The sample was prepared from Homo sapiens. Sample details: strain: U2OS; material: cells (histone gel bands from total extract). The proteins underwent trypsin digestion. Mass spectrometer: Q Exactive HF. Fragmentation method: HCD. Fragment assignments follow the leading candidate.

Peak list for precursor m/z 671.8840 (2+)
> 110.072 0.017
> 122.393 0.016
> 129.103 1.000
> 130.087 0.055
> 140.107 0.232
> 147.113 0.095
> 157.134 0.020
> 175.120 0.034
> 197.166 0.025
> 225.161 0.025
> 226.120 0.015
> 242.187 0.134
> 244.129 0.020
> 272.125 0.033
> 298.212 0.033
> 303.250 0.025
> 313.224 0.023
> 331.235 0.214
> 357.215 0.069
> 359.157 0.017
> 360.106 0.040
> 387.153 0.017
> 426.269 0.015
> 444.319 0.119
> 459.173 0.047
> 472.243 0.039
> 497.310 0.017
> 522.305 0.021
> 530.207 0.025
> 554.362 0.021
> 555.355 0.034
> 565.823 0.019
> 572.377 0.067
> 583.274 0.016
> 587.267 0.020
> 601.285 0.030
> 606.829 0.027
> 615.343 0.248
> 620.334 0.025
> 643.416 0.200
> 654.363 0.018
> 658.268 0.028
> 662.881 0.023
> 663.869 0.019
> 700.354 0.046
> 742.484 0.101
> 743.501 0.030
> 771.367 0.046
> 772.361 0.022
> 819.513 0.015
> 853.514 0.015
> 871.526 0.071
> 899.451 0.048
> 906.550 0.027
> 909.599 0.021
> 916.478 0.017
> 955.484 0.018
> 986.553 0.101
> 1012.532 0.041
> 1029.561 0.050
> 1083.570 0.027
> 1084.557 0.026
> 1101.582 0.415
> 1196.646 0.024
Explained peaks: 147.11 is y1 | 331.24 is y2 | 444.32 is y3 | 572.38 is y4 | 643.42 is y5 | 742.48 is y6 | 871.53 is y7 | 986.55 is y8 | 1101.58 is y9 | 615.34 is y10^2 | 242.19 is b2 | 357.22 is b3 | 472.24 is b4 | 601.29 is b5 | 700.35 is b6 | 899.45 is b8 | 1012.53 is b9 | 1196.65 is b10 | 129.10 is y1-H2O | 130.09 is y1-NH3 | 313.22 is y2-H2O | 555.36 is y4-NH3 | 853.51 is y7-H2O | 1083.57 is y9-H2O | 1084.56 is y9-NH3 | 606.83 is y10-NH3^2 | 225.16 is b2-NH3 | 583.27 is b5-H2O | 662.88 is precursor-H2O^2 | 244.13 is int. KD | 298.21 is int. LK[Propionyl] | 359.16 is int. KDD | 360.11 is int. DDE | 426.27 is int. QLK[Propionyl] | 459.17 is int. DDEV | 497.31 is int. AQLK[Propionyl]
Putative peptide: LKDDEVAQLK[Propionyl]K [fairly high]
PTMs: propionylation on K10
Explained intensity: 80%
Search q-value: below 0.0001
Protein match: L-lactate dehydrogenase B chain (LDHB, P07195)
Position in protein: 309-319
Taxon: Homo sapiens
Neutral mass: 1341.753 Da
Order taken from the database: none